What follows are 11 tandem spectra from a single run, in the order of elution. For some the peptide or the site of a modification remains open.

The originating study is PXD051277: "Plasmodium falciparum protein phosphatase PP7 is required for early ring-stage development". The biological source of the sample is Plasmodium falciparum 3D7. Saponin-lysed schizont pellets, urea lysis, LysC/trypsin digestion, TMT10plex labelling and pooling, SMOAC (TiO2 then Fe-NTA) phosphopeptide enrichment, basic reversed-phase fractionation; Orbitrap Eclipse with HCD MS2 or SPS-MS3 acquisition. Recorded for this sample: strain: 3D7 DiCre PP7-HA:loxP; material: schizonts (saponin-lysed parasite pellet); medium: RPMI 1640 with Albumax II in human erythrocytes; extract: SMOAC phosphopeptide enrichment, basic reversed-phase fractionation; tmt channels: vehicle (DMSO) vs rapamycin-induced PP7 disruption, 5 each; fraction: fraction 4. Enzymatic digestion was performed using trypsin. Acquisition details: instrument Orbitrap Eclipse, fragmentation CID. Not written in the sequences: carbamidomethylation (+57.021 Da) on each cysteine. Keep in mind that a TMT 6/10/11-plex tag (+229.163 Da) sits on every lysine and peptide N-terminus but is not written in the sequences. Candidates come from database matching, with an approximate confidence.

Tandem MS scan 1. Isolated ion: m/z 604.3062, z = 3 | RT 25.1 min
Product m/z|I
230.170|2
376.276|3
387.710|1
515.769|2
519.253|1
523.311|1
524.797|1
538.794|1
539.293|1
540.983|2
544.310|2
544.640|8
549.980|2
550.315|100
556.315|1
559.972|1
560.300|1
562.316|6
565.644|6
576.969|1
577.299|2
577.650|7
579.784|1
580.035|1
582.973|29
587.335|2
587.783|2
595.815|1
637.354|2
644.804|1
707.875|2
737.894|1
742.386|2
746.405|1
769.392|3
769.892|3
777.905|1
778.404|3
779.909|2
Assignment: S[Phospho]VREAGQHNM[Oxidation]K (0.90)
Mods: phosphorylation on S1 and oxidation on M10
Formula: C66[13C]8H126N21[15N]2O25PS
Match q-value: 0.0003
Protein's organism: Plasmodium falciparum
Fragment matches: 230.170 intact tag, 376.276 y1, 387.710 y4++, 515.769 y7++, 519.253 b7++, 523.311 y2, 538.794 b8-H3PO4++, 539.293 b8-H3PO4++ iso1, 582.973 precursor-CH4SO+++, 587.783 b8++, 595.815 b9-H3PO4++, 637.354 y3, 644.804 b9++, 707.875 y10++

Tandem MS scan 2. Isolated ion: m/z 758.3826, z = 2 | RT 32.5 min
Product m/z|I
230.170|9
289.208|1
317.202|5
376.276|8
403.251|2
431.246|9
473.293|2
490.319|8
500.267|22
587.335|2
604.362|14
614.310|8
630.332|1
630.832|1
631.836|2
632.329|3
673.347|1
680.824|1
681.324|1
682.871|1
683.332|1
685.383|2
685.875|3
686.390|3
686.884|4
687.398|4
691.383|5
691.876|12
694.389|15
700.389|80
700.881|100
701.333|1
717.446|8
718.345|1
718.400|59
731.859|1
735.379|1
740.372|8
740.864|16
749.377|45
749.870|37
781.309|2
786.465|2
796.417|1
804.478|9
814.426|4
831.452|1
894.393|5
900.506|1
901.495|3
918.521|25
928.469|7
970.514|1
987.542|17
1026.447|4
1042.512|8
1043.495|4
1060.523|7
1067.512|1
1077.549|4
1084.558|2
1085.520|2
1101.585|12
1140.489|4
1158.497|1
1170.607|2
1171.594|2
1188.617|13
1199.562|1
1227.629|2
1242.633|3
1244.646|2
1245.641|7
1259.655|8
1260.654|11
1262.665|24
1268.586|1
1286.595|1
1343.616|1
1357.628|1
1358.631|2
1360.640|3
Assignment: SNS[Phospho]NSLNNK (0.99)
Mods: phosphorylation on S3
Formula: C53[13C]8H105N16[15N]2O24P
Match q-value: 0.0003
Protein's organism: Plasmodium falciparum
Fragment matches: 230.170 intact tag, 289.208 a1, 317.202 b1, 376.276 y1, 403.251 a2, 431.246 b2, 473.293 y2-NH3, 490.319 y2, 500.267 b3-H3PO4, 587.335 y3-NH3, 604.362 y3, 614.310 b4-H3PO4, 717.446 y4, 749.377 precursor-H2O++, 749.870 precursor-NH3++, 781.309 b5-H2O, 786.465 y5-H2O, 804.478 y5, 814.426 b6-H3PO4, 894.393 b6-H2O, 900.506 y6-H2O, 901.495 y6-NH3, 918.521 y6, 928.469 b7-H3PO4, 987.542 y7-H3PO4, 1026.447 b7, 1042.512 b8-H3PO4, 1067.512 y7-H2O, 1085.520 y7, 1101.585 y8-H3PO4, 1140.489 b8, 1199.562 y8

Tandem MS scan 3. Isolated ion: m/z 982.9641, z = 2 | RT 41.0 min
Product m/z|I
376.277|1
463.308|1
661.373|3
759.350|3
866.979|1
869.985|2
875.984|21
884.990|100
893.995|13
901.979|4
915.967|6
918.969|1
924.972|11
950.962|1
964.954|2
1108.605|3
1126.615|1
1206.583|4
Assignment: S[Phospho]SYSKDS[Phospho]ESK (0.35); or SS[Phospho]YSKDS[Phospho]ESK (0.25); or SSYS[Phospho]KDS[Phospho]ESK (0.25); or other (0.15)
Protein's organism: Plasmodium falciparum
Fragment matches (first sequence): 376.277 y1, 463.308 y2, 661.373 y4-H3PO4, 759.350 y4, 1108.605 b6-H3PO4, 1206.583 b6

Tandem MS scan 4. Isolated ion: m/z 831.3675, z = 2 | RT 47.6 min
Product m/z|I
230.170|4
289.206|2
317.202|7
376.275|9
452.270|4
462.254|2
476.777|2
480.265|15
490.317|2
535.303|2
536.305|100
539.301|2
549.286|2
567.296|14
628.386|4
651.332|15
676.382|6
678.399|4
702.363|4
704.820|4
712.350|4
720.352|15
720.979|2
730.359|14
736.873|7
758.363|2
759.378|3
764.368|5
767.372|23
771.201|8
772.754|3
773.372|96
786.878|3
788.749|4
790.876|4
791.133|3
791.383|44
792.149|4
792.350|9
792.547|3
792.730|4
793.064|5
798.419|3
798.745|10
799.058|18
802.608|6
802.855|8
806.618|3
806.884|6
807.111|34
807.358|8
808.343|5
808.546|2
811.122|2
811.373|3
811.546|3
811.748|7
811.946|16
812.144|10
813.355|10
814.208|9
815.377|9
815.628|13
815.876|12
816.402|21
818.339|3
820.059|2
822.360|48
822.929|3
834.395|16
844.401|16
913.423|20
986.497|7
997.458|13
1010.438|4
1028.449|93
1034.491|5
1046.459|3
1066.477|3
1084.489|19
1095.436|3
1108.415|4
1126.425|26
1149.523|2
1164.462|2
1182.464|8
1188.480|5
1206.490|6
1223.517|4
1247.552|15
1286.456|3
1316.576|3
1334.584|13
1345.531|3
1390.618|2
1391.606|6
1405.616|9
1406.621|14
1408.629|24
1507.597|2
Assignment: SYSYNS[Phospho]DCK (0.99)
Mods: phosphorylation on S6
Formula: C62[13C]8H107N14[15N]2O26PS
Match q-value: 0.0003
Protein's organism: Plasmodium falciparum
Fragment matches: 230.170 intact tag, 289.206 a1, 317.202 b1, 376.275 y1, 452.270 a2, 462.254 b2-H2O, 480.265 b2, 536.305 y2, 539.301 a3, 549.286 b3-H2O, 567.296 b3, 651.332 y3, 702.363 a4, 712.350 b4-H2O, 720.352 y4-H3PO4, 730.359 b4, 816.402 a5, 822.360 precursor-H2O++, 834.395 y5-H3PO4, 844.401 b5, 913.423 b6-H3PO4, 997.458 y6-H3PO4, 1028.449 b7-H3PO4, 1084.489 y7-H3PO4, 1095.436 y6, 1108.415 b7-H2O, 1126.425 b7, 1164.462 y7-H2O, 1182.464 y7, 1188.480 b8-H3PO4, 1247.552 y8-H3PO4, 1286.456 b8, 1345.531 y8

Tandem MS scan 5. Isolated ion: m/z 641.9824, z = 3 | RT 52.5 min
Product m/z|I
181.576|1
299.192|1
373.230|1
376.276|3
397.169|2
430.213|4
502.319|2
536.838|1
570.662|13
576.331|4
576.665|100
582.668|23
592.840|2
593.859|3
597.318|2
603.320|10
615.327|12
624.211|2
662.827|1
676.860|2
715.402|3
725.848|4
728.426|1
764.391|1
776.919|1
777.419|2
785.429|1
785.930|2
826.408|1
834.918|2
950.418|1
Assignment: S[Phospho]NENTIISRGS[Phospho]K (0.80); or S[Phospho]NENTIIS[Phospho]RGSK (0.05)
Protein's organism: Plasmodium falciparum
Fragment matches (first sequence): 373.230 y5-H3PO4++, 376.276 y1, 397.169 b1, 502.319 y3-H3PO4, 536.838 y8-H3PO4++, 593.859 y9-H3PO4++, 662.827 b9++, 715.402 y11-H3PO4++, 725.848 b11-H3PO4++, 764.391 y11++, 826.408 y5-NH3, 950.418 b6-H2O

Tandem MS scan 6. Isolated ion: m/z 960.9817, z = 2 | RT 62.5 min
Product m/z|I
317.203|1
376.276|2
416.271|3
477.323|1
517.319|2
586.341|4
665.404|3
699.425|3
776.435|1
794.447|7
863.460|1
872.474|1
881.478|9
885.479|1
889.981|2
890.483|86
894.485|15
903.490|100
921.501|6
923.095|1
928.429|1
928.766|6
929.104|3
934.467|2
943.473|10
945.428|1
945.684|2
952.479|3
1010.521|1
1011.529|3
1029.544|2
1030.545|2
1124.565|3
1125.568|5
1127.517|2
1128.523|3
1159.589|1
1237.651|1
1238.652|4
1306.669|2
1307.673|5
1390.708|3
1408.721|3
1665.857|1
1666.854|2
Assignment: SVTS[Phospho]INTDESTTK (0.90)
Mods: phosphorylation on S4
Formula: C71[13C]8H136N17[15N]2O33P
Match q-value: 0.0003
Protein's organism: Plasmodium falciparum
Fragment matches: 317.203 b1, 376.276 y1, 416.271 b2, 477.323 y2, 517.319 b3, 586.341 b4-H3PO4, 665.404 y4, 699.425 b5-H3PO4, 776.435 y5-H2O, 794.447 y5, 952.479 precursor-NH3++, 1010.521 y7, 1029.544 b8-H3PO4, 1030.545 b8-H3PO4 iso1, 1124.565 y8, 1127.517 b8, 1237.651 y9, 1306.669 y10-H3PO4

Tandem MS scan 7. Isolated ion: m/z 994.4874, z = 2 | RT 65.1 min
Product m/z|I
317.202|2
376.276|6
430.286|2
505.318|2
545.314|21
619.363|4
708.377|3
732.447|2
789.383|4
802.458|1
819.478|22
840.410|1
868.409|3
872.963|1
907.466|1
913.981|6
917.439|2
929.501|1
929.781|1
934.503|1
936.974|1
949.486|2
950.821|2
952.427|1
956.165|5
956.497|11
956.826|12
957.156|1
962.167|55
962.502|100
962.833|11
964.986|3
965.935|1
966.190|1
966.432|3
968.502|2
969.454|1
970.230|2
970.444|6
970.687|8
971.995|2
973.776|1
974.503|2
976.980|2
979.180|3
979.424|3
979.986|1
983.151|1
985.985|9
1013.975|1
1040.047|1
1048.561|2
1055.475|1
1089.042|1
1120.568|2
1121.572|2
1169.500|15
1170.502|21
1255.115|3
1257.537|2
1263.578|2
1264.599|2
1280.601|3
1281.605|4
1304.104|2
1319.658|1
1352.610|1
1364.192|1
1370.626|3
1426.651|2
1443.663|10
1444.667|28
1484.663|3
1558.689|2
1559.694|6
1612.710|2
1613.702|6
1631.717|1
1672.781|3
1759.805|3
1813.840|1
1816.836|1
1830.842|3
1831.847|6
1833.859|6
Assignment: SIDYCEGDSLNEK (0.99)
Mods: only the fixed ones
Formula: C78[13C]8H136N18[15N]2O31S
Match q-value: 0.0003
Protein's organism: Plasmodium falciparum
Fragment matches: 317.202 b1, 376.276 y1, 430.286 b2, 505.318 y2, 545.314 b3, 619.363 y3, 708.377 b4, 732.447 y4, 802.458 y5-NH3, 819.478 y5, 840.410 a5, 868.409 b5, 934.503 y6, 974.503 y7-NH3, 1120.568 y8, 1121.572 y8 iso1, 1169.500 b8, 1170.502 b8 iso1, 1263.578 y9-NH3, 1280.601 y9, 1281.605 y9 iso1, 1443.663 y10, 1558.689 y11, 1612.710 b12

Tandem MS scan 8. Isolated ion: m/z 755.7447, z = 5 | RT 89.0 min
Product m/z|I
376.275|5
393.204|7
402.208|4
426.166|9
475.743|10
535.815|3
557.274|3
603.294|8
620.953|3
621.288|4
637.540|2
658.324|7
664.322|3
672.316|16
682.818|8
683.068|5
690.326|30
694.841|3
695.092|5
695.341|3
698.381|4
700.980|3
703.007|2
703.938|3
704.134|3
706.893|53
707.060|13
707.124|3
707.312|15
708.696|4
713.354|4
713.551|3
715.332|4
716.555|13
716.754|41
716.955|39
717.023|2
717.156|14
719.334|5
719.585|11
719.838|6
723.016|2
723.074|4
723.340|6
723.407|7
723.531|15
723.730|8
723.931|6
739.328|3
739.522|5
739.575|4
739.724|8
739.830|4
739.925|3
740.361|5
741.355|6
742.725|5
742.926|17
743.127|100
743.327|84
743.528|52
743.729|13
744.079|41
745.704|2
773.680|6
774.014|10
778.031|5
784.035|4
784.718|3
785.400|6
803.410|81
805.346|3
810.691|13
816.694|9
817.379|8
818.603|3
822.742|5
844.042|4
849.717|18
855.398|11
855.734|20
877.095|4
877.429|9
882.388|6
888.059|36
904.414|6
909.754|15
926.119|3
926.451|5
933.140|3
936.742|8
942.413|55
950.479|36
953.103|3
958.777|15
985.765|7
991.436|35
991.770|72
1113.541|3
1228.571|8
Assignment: NSGDSIFYDVENSQENKHS[Phospho]S[Phospho]FEHEK (0.35); or NSGDSIFYDVENS[Phospho]QENKHSS[Phospho]FEHEK (0.25); or NSGDSIFYDVENS[Phospho]QENKHS[Phospho]SFEHEK (0.25)
Protein's organism: Plasmodium falciparum
Fragment matches (first sequence): 376.275 y1, 426.166 internal-FYD, 603.294 b4, 620.953 y10+++, 621.288 y10+++ iso1, 672.316 b5-H2O, 690.326 b5, 773.680 y14+++, 774.014 y14+++ iso1, 785.400 b6-H2O, 803.410 b6, 816.694 y15+++, 849.717 y16+++, 888.059 y17+++, 942.413 y18+++, 950.479 b7, 991.436 y19+++, 991.770 y19+++ iso1, 1113.541 b8, 1228.571 b9

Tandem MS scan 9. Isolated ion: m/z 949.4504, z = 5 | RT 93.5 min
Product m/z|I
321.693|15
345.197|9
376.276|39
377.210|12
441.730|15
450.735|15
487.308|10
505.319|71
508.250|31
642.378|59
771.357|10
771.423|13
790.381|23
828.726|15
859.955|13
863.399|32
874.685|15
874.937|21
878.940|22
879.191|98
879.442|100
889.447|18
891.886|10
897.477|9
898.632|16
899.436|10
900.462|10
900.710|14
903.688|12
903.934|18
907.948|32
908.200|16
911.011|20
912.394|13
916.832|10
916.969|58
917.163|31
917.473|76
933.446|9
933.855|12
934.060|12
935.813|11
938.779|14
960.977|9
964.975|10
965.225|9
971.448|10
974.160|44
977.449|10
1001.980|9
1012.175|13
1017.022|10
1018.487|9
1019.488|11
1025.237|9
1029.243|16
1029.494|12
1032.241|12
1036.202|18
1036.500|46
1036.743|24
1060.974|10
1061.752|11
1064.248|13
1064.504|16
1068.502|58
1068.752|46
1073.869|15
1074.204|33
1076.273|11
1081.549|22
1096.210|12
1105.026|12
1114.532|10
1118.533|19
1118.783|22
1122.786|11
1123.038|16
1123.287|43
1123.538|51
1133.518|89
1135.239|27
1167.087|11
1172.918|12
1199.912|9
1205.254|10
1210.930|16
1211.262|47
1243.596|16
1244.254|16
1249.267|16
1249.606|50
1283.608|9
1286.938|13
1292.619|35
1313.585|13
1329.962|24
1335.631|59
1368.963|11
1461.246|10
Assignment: DSTQEVEDNIKDSIEGNKDDNANIS[Phospho]NDDEEHEK (0.99)
Mods: phosphorylation on S25
Formula: C180[13C]16H313N48[15N]4O81P
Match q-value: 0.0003
Protein's organism: Plasmodium falciparum
Fragment matches: 321.693 y3++, 345.197 b1, 376.276 y1, 377.210 y4-H2O++, 441.730 y5-H2O++, 450.735 y5++, 487.308 y2-H2O, 505.319 y2, 508.250 y6++, 642.378 y3, 771.423 y4, 790.381 b5, 863.399 y13-H3PO4++, 889.447 b6, 897.477 b18+++, 900.462 y5, 912.394 y13++, 916.969 b12++, 917.473 b12++ iso1, 935.813 b19+++, 974.160 b20+++, 1012.175 b21+++, 1017.022 b14++, 1018.487 b7, 1019.488 b7 iso1, 1073.869 b23+++, 1074.204 b23+++ iso1, 1081.549 b15++, 1133.518 b8, 1167.087 b17++, 1205.254 b26+++, 1243.596 b27+++, 1313.585 y9-H3PO4

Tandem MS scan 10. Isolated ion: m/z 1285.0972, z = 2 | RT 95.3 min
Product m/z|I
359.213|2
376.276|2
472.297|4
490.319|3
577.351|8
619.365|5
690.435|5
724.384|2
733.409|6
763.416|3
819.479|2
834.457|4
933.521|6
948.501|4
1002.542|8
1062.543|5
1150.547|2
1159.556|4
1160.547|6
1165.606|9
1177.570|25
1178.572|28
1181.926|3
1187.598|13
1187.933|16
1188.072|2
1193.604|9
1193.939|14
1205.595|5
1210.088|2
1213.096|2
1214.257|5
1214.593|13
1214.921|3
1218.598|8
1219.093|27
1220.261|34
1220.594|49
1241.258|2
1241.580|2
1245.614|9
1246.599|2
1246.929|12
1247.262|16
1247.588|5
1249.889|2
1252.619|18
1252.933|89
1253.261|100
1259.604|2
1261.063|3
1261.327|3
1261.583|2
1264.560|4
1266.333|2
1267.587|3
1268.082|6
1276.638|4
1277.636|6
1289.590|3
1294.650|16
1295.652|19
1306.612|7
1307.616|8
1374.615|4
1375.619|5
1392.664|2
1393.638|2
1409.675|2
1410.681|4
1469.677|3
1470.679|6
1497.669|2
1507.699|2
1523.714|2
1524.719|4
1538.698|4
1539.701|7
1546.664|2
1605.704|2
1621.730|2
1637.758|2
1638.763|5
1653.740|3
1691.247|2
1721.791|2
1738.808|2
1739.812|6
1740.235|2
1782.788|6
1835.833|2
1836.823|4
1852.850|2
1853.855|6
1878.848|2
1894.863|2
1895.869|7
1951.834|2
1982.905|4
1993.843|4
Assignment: EIFNTNNDEYS[Phospho]NEISNK (0.99)
Mods: phosphorylation on S11
Formula: C101[13C]8H168N25[15N]2O42P
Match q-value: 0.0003
Protein's organism: Plasmodium falciparum
Fragment matches: 359.213 b1, 376.276 y1, 472.297 b2, 490.319 y2, 577.351 y3, 619.365 b3, 690.435 y4, 733.409 b4, 819.479 y5, 834.457 b5, 933.521 y6, 948.501 b6, 1002.542 y7-H3PO4, 1062.543 b7, 1159.556 b8-H2O, 1160.547 b8-NH3, 1165.606 y8-H3PO4, 1177.570 b8, 1178.572 b8 iso1, 1289.590 b9-NH3, 1294.650 y9-H3PO4, 1295.652 y9-H3PO4 iso1, 1306.612 b9, 1307.616 b9 iso1, 1374.615 y9-H2O, 1375.619 y9-H2O iso1, 1409.675 y10-H3PO4, 1469.677 b10, 1523.714 y11-H3PO4, 1524.719 y11-H3PO4 iso1, 1538.698 b11-H3PO4, 1539.701 b11-H3PO4 iso1, 1637.758 y12-H3PO4, 1738.808 y13-H3PO4, 1852.850 y14-H3PO4, 1894.863 b14-H3PO4

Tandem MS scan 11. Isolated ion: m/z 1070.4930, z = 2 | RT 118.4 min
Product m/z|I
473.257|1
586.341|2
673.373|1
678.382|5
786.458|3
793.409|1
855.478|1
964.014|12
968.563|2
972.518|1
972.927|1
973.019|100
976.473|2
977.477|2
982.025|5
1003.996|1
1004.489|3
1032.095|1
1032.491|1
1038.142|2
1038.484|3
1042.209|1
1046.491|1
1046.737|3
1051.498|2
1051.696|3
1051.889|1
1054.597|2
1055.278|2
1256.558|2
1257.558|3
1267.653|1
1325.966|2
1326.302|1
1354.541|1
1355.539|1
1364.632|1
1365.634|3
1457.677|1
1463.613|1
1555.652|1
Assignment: ENISLS[Phospho]INS[Phospho]DMGNK (0.90)
Mods: phosphorylation on S6 and phosphorylation on S9
Formula: C77[13C]8H146N20[15N]2O35P2S
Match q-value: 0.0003
Protein's organism: Plasmodium falciparum
Fragment matches: 473.257 b2, 586.341 b3, 673.373 b4, 678.382 y4, 786.458 b5, 793.409 y5, 855.478 b6-H3PO4, 968.563 b7-H3PO4, 976.473 y7-H3PO4, 977.477 y7-H3PO4 iso1, 1256.558 y9-H3PO4, 1257.558 y9-H3PO4 iso1, 1354.541 y9, 1355.539 y9 iso1, 1364.632 b10-H3PO4